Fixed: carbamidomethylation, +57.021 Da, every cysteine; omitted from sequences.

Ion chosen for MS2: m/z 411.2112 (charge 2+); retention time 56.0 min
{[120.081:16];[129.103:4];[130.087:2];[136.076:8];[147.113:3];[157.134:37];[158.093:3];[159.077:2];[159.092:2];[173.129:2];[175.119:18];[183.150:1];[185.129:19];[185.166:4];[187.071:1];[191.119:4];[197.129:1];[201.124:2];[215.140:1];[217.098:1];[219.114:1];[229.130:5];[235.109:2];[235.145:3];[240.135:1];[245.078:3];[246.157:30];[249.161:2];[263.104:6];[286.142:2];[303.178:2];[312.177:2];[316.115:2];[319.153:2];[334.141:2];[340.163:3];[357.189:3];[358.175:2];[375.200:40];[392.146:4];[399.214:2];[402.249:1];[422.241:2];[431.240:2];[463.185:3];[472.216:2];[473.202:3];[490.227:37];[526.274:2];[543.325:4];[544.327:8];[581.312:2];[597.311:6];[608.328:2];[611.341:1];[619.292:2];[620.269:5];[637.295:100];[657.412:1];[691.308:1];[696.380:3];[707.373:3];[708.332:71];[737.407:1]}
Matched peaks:
y1 +R: 175.119
y2 +A: 246.157
y3 +E: 375.200
y4 +D: 490.227
y5 +F: 637.295
y5^2: 319.153
y6 +A: 708.332
b2 +LA: 185.129
y1-NH3: 158.093
y2-NH3: 229.130
y3-H2O: 357.189
y3-NH3: 358.175
y4-H2O: 472.216
y4-NH3: 473.202
y5-H2O: 619.292
y5-NH3: 620.269
y6-NH3: 691.308
a2: 157.134
int. AF-CO: 191.119
int. AF: 219.114
int. FD-CO: 235.109
int. DE: 245.078
int. FD: 263.104
int. DEA: 316.115
int. AFD: 334.141
int. FDE: 392.146
int. AFDE: 463.185
Imm-F: 120.081
Proposed peptide: LAFDEAR 0.99
Mods: none; Error: -0.1 ppm; Cleavages seen: 6 of 6; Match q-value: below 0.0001; Protein match: Chondroitin proteoglycan 1 (cpg-1, Q17802); Residues: 248-254; Taxon: Caenorhabditis elegans; Order taken from the database: none

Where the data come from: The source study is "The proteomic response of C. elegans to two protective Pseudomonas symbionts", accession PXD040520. The biological source of the sample is Caenorhabditis elegans. Sample conditions: material: whole body; genotype: wild type; treatment: Escherichia coli OP50 (control); time: 12 h post L4 (young adult); medium: peptone-free medium plates. The sample was digested using trypsin. The peptide ions were fragmented by HCD; the mass spectrometer was Orbitrap Fusion Lumos.